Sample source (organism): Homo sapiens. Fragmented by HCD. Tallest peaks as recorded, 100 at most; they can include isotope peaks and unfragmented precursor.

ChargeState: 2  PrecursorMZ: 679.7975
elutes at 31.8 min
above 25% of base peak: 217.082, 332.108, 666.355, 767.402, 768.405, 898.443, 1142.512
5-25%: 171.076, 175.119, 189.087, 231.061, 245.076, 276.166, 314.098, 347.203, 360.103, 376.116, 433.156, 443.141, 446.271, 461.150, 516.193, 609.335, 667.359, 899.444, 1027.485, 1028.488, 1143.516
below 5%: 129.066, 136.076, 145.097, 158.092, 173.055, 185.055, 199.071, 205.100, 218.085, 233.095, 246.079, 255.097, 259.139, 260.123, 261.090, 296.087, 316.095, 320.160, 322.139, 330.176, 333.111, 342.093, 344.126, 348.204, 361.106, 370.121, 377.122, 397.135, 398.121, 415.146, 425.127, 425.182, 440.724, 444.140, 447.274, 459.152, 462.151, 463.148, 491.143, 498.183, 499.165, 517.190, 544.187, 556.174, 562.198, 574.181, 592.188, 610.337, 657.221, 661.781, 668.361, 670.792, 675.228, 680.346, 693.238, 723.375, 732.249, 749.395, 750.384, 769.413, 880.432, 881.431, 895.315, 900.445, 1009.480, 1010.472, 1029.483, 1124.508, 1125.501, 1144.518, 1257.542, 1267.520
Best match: TDDEMTGYVATR
Match confidence: 99%
PTMs: none
Calculated mass: 1357.5820 Da
Intensity explained: 89%
Bonds covered: 11 of 11
Source protein: Mitogen-activated protein kinase 14 (MAPK14, Q16539)
Residues: 175-186
Taxon: Homo sapiens
Observed mass: 1357.580 Da
Labelled peaks: 175.119 y1+, 276.166 y2+, 347.203 y3+, 446.271 y4+, 609.335 y5+, 666.355 y6+, 767.402 y7+, 898.443 y8+, 1027.485 y9+, 1142.512 y10+, 1257.542 y11+, 217.082 b2+, 332.108 b3+, 461.150 b4+, 592.188 b5+, 693.238 b6+, 158.092 y1-NH3+, 259.139 y2-NH3+, 330.176 y3-NH3+, 749.395 y7-H2O+, 880.432 y8-H2O+, 440.724 y8-H2O++, 1009.480 y9-H2O+, 1124.508 y10-H2O+, 199.071 b2-H2O+, 314.098 b3-H2O+, 443.141 b4-H2O+, 574.181 b5-H2O+, 675.228 b6-H2O+, 732.249 b7-H2O+, 895.315 b8-H2O+, 189.087 a2+, 433.156 a4+, 670.792 parent-H2O++, 205.100 internal MT-CO, 231.061 internal DD, 233.095 internal MT, 245.076 internal DE, 261.090 internal EM, 320.160 internal GYV, 322.139 internal TGY, 342.093 internal DDE-H2O, 360.103 internal DDE, 376.116 internal DEM, 491.143 internal DDEM, 136.076 immonium Y, 218.085 b2+ 13C, 246.079 internal DE 13C, 333.111 b3+ 13C, 348.204 y3+ 13C, 361.106 internal DDE 13C, 377.122 internal DEM 13C, 444.140 b4-H2O+ 13C, 447.274 y4+ 13C, 462.151 b4+ 13C, 610.337 y5+ 13C, 667.359 y6+ 13C, 668.361 y6+ 13C2, 768.405 y7+ 13C, 769.413 y7+ 13C2, 881.431 y8-H2O+ 13C, 899.444 y8+ 13C, 900.445 y8+ 13C2, 1028.488 y9+ 13C, 1029.483 y9+ 13C2, 1125.501 y10-H2O+ 13C, 1143.516 y10+ 13C, 1144.518 y10+ 13C2